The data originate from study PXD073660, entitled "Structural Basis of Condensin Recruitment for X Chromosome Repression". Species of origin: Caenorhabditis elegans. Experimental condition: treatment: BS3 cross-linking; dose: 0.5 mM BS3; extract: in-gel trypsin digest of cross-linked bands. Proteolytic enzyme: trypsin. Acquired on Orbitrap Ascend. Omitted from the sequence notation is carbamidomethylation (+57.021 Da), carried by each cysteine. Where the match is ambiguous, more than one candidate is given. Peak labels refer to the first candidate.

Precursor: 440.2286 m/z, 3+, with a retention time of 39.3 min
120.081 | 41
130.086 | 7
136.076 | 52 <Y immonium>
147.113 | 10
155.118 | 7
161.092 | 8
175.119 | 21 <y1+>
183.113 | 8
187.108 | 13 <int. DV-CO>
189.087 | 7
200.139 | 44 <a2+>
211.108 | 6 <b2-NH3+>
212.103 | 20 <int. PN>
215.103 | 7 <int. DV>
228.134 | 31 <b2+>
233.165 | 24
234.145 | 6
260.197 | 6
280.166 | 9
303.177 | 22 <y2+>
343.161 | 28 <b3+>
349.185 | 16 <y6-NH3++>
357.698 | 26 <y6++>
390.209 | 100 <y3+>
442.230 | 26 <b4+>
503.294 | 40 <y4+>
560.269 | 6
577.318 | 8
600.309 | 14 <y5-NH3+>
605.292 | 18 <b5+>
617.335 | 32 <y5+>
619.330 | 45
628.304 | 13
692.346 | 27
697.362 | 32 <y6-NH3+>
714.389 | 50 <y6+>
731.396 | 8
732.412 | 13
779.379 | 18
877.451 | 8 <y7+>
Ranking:
1. NLDVYPNISQR, near certain, 99%
PTMs: none
Chemical formula: C57H91N17O19
Calculated monoisotopic mass: 1317.6677 Da
Explained intensity: 69%
Cleavages seen: 9 of 10
From protein: Condensin complex subunit capg-1 (capg-1, G5EFJ4)
Protein positions: 550-560
Order not shown by the fragments: N1-L2